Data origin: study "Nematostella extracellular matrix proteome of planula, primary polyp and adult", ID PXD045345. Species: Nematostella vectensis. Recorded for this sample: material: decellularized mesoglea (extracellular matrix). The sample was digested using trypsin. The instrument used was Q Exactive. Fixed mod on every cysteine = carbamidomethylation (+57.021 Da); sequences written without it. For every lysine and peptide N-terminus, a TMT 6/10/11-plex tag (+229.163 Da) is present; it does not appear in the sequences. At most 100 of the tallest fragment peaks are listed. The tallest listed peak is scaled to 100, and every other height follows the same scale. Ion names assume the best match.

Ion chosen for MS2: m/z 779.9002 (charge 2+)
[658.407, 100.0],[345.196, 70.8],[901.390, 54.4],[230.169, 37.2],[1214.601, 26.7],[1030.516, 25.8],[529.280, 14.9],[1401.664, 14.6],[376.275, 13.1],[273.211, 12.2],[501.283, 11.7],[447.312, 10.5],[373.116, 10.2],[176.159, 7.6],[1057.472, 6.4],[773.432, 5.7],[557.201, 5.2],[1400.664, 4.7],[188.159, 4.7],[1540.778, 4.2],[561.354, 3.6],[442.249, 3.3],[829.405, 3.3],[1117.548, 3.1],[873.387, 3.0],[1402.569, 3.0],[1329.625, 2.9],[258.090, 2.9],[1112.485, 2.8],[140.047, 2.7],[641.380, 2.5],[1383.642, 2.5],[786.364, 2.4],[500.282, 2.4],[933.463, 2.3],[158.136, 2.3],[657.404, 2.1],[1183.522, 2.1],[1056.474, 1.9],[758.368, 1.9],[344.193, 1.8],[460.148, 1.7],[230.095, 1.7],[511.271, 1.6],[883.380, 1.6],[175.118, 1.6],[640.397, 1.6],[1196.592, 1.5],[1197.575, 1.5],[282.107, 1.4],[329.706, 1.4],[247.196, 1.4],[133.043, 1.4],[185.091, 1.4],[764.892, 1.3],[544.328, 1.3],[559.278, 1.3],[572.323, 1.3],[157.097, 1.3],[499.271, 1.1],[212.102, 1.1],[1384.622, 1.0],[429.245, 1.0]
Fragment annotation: 376.275 [y1], 447.312 [y2], 561.354 [y3], 658.407 [y4], 773.432 [y5], 933.463 [y6], 1030.516 [y7], 1117.548 [y8], 559.278 [y8++], 1214.601 [y9], 345.196 [b1], 442.249 [b2], 529.280 [b3], 786.364 [b5], 901.390 [b6], 1112.485 [b8], 1183.522 [b9], 544.328 [y3-NH3], 640.397 [y4-H2O], 641.380 [y4-NH3], 1196.592 [y9-H2O], 1197.575 [y9-NH3], 511.271 [b3-H2O], 883.380 [b6-H2O], 501.283 [a3], 758.368 [a5], 157.097 [internal PS-CO], 185.091 [internal PS], 212.102 [internal PN], 230.095 [internal PC-CO], 258.090 [internal PC], 373.116 [internal PCD], 460.148 [internal SPCD], 557.201 [internal PSPCD], 133.043 [immonium C(cam)], 230.169 [cleaved tag]
Rank 1: DPSPCDPNAK (99%)
PTMs: only the fixed ones
Calculated monoisotopic mass: 1557.7863 Da
Bonds covered: 9 of 9
Source protein: EGF-like domain-containing protein (NEMVEDRAFT_v1g67572, A7RGE3)
Position in protein: 73-82
Protein's organism: Nematostella vectensis
Precursor neutral mass: 1557.786 Da
Residues the ladder does not order: none